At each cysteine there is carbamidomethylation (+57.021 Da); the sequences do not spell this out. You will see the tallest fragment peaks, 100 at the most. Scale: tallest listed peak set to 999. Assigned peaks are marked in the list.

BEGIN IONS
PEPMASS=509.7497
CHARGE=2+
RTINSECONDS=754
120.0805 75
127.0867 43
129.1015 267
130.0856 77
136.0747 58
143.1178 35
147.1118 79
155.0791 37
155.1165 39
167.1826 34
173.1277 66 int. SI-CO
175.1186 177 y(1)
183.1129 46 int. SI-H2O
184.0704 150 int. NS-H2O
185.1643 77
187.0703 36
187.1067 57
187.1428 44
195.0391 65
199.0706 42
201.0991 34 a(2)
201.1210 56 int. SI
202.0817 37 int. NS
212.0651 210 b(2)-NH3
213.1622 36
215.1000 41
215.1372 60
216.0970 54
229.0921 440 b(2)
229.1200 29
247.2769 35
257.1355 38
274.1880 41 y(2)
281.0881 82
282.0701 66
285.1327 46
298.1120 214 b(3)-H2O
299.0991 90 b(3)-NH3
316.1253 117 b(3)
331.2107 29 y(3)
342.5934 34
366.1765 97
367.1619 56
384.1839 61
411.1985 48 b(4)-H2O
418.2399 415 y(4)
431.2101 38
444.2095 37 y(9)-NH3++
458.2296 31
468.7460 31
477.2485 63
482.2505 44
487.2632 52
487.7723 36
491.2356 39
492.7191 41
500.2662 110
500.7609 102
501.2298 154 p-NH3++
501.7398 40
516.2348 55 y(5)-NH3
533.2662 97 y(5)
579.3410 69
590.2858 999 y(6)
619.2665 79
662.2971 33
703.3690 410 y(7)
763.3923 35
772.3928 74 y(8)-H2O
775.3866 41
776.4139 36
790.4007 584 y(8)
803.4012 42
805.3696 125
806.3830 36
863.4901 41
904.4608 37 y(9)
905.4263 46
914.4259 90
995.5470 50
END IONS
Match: NNSIGDSGVR
Estimated confidence: 99%
Elemental formula: C39H67N15O17
Explained intensity: 59%
Cleavages seen: 9 of 9
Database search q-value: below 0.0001

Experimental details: Sampled organism(s): Caenorhabditis elegans. Experimental condition: material: embryos; treatment: heat stress (26 °C); extract: GFP-Trap immunoprecipitation. The sample was digested using trypsin. The mass spectrometer used was Orbitrap Exploris 480, with HCD as the fragmentation method.